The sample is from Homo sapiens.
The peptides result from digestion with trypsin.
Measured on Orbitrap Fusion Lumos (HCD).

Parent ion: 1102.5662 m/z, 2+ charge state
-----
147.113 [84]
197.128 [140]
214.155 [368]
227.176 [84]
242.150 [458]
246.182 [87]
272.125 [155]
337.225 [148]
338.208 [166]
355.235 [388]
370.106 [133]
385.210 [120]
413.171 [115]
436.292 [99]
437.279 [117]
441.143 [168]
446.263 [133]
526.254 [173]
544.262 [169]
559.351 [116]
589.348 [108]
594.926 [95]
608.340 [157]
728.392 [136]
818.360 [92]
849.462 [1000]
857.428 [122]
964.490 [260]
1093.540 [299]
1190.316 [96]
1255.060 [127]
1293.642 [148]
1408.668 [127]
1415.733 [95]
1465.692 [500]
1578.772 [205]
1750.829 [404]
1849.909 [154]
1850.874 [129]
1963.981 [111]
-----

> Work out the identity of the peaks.
589.348 -> y(5), 849.462 -> y(7) +PY, 964.490 -> y(8) +D, 1093.540 -> y(9) +E, 1293.642 -> y(11) +TV, 1408.668 -> y(12) +D, 1465.692 -> y(13) +G, 1578.772 -> y(14) +I, 1750.829 -> y(16) +GD, 1849.909 -> y(17) +V, 242.150 -> b(2) +QI, 355.235 -> b(3) +L, 337.225 -> b(3)-H2O, 338.208 -> b(3)-NH3, 436.292 -> b(4)-H2O, 437.279 -> b(4)-NH3, 608.340 -> b(6)-H2O, 214.155 -> a(2), 227.176 -> int(IL), 272.125 -> int(VGD), 385.210 -> int(LVGD)

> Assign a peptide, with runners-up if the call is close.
{"QILVGDIGDTVEDPYTSFVK[Label:13C(6)15N(2)]": "99%"}

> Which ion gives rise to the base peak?
You are looking at y(7) at m/z 849.462, which corresponds to the last 7 residues (PYTSFVK), charge 1+.

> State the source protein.
Cofilin-2 (CFL2, Q9Y281), residues 54 to 73.